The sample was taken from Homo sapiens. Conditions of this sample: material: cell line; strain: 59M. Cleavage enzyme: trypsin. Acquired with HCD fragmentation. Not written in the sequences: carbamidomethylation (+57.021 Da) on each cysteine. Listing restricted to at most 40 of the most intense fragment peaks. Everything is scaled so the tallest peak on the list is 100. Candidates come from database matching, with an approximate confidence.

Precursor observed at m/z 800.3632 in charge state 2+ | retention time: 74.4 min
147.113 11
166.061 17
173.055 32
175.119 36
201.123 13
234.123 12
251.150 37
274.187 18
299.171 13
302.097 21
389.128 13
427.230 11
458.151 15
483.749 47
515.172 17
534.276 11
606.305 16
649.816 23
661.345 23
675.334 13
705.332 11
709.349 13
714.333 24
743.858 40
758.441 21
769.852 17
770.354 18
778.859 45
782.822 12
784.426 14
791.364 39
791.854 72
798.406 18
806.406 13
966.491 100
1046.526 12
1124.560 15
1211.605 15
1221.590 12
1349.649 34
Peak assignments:
ion	m/z
y1	175.119
y5	661.345
y6	798.406
y8	966.491
y8²⁺	483.749
y9²⁺	534.276
y10	1124.560
y11²⁺	606.305
y12²⁺	649.816
y13²⁺	714.333
b1	173.055
b2	302.097
b3	389.128
y13-H2O²⁺	705.332
b4-H2O	458.151
b5-H2O	515.172
precursor-NH3²⁺	791.854
Best match: (carb)-EESSGTPAHQMNLR [very strong]
Modifications: carbamylation on the N-terminus
Elemental formula: C63H102N22O25S
Error: +0.7 ppm
Bond coverage: 9 of 13
Neutral mass: 1598.712 Da
Stretches of unproven order: P7-A8, Q10-L13